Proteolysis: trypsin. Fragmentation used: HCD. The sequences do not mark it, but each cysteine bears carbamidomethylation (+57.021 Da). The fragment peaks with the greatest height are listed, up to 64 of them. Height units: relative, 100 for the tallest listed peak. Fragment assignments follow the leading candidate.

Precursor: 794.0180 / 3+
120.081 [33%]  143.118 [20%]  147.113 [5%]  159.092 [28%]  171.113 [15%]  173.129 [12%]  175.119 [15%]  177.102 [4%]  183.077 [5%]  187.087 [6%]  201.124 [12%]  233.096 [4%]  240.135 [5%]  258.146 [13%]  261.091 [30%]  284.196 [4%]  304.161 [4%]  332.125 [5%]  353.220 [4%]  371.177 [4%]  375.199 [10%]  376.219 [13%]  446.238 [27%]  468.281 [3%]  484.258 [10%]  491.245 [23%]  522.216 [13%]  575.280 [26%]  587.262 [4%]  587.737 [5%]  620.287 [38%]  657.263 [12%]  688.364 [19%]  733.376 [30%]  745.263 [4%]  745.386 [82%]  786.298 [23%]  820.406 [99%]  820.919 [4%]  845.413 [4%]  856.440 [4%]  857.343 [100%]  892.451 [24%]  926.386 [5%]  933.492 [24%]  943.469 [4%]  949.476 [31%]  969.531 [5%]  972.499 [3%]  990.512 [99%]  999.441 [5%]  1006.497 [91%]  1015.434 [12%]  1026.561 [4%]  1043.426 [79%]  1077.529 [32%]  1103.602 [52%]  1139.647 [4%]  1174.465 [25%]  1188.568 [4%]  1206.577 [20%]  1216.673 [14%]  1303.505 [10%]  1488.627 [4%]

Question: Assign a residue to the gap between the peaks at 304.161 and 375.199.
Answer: The match is alanine (A): gap 71.038, residue mass 71.037.

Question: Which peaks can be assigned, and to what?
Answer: {"120.081": "F immonium", "143.118": "int GL-CO", "159.092": "W immonium", "171.113": "int GL", "175.119": "y1", "183.077": "b2-H2O", "233.096": "int ME-CO", "261.091": "int ME", "304.161": "y2", "332.125": "int MEA", "375.199": "y3", "446.238": "y4", "522.216": "b9²⁺", "575.280": "y5", "587.737": "b10²⁺", "657.263": "b6", "688.364": "y6", "745.386": "y7", "857.343": "b8", "892.451": "y8", "949.476": "y9", "1006.497": "y10", "1015.434": "a9", "1043.426": "b9", "1077.529": "y11", "1174.465": "b10", "1188.568": "y12-H2O", "1206.577": "y12", "1303.505": "b11"}

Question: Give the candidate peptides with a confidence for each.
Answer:
1. (+42.01)-SAFGHDEAWMEAGGFGLEAAER | very high

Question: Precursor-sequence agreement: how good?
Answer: The calculated m/z comes out at 794.0148, for an error of +4.0 ppm.